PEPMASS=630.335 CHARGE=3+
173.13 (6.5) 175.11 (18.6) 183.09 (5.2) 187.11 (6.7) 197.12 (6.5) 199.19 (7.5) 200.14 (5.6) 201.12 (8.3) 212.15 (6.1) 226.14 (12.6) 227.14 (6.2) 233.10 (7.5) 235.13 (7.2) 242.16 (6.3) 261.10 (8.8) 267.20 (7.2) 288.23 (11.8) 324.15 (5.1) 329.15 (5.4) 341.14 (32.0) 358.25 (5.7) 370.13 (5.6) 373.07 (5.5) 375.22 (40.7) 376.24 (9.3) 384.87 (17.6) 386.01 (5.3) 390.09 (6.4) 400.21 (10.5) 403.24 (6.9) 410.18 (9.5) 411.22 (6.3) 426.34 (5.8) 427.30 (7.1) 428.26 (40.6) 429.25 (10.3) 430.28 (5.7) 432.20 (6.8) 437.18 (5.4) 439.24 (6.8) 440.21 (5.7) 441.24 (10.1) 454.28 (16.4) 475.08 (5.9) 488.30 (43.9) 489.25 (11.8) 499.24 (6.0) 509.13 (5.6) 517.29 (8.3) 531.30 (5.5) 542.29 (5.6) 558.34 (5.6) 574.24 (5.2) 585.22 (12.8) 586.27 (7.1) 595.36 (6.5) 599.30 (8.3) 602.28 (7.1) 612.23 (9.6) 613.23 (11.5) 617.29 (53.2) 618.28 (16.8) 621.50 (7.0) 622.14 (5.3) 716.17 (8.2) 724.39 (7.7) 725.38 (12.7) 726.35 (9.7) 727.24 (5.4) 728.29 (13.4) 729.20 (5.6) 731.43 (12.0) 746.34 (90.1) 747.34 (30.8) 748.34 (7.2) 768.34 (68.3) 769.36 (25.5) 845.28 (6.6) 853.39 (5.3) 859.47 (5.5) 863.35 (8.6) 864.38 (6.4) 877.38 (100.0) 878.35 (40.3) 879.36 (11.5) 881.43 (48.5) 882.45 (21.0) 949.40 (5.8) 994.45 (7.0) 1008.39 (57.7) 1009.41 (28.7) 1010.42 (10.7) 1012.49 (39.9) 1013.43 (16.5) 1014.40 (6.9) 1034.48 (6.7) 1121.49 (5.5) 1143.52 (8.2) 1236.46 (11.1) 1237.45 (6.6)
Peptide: KLSVPQDLMMEELSLR (prob. 0.99)
Modified residues: none | Bond coverage: 13 of 15 | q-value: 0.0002 | From protein: Myozenin-3 (MYOZ3, Q8TDC0) | Observed mass: 1887.983 Da | Order not fixed by the main ion series: K1-L2, P5-Q6
Peak identities:
175.11: y_1
242.16: b_2
288.23: y_2
329.15: b_3
375.22: y_3
376.24: y_3 isotope
384.87: b_7 2+
400.21: a_4
410.18: b_4-H2O
428.26: b_4
429.25: b_4 isotope
441.24: b_8 2+
488.30: y_4
489.25: y_4 isotope
599.30: y_5-H2O
617.29: y_5
618.28: y_5 isotope
728.29: y_6-H2O
729.20: y_6-H2O isotope
731.43: y_12 2+
746.34: y_6
747.34: y_6 isotope
768.34: b_7
769.36: b_7 isotope
859.47: y_7-H2O
877.38: y_7
878.35: y_7 isotope
881.43: b_8 or y_15 2+
994.45: b_9-H2O
1008.39: y_8
1009.41: y_8 isotope
1012.49: b_9
1013.43: b_9 isotope
1121.49: y_9
1143.52: b_10
1236.46: y_10
1237.45: y_10 isotope

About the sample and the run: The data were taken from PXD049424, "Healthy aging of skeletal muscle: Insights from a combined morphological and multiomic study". Species: Homo sapiens. Cryosections lysed in SDS buffer with sonication, reduced (TCEP), alkylated (IAA), S-Trap trypsin digestion; nano-LC C18 120 min gradient, DIA acquisition on Orbitrap with iRT standards; MaxQuant library-based LFQ. Conditions of this sample: material: skeletal muscle biopsy; clinical group: healthy (no neuromuscular disorder); extract: whole tissue protein lysate, tryptic digest. The protein sample was treated with trypsin for digestion. MS/MS on Orbitrap Fusion Lumos, fragmentation by HCD. MS2 resolution: low (0.5 m/z tolerance).